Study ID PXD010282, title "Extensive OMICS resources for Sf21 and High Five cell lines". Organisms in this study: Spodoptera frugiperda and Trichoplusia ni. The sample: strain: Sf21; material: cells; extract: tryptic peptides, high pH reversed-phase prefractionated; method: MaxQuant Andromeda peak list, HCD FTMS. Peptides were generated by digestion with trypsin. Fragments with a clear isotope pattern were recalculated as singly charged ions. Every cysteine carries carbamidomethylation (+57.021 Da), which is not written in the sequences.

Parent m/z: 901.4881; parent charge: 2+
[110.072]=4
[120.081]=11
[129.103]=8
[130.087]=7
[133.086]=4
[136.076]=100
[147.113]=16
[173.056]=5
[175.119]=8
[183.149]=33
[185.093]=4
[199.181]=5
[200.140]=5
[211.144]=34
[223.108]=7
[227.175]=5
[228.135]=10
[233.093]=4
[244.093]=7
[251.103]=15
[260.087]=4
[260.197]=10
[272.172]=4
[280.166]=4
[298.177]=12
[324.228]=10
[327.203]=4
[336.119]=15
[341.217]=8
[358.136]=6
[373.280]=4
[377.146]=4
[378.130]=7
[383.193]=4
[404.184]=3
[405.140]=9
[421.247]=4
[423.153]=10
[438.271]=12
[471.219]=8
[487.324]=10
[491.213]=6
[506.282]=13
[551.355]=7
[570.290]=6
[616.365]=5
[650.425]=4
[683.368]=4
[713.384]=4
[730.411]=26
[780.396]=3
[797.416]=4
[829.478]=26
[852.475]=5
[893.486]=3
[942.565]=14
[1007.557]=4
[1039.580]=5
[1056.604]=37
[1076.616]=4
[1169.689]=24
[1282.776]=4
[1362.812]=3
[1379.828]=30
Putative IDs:
- GDYSPLLNLVNENLIK 99%
Modifications: none
Formula: C81H132N20O26
Bond coverage: 14 of 15
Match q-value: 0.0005
Order taken from the database: G1-D2
Peak assignments: 136.076 = Imm-Y; 1056.604 = y9; 211.144 = PL internal; 183.149 = PL-CO internal; 1379.828 = y12; 829.478 = y7; 730.411 = y6; 1169.689 = y10; 147.113 = y1; 251.103 = YS internal; 336.119 = b3; 942.565 = y8; 438.271 = PLLN internal; 298.177 = SPL internal; 487.324 = y4; 423.153 = b4; 324.228 = PLL internal; 228.135 = LN internal; 260.197 = y2; 405.140 = b4-H2O; 341.217 = LLN internal; 129.103 = y1-H2O; 471.219 = NENL internal; 551.355 = PLLNL internal; 244.093 = NE internal; 130.087 = y1-NH3; 223.108 = YS-CO internal; 358.136 = NEN internal; 227.175 = LL internal; 616.365 = y5; 199.181 = LL-CO internal; 1039.580 = y9-NH3; 173.056 = b2; 200.140 = LN-CO internal; 185.093 = SP internal; 1282.776 = y11; 650.425 = PLLNLV internal; 713.384 = y6-NH3; 280.166 = SPL-H2O internal; 233.093 = YS-H2O internal; 327.203 = NLV internal; 373.280 = y3; 1362.812 = y12-NH3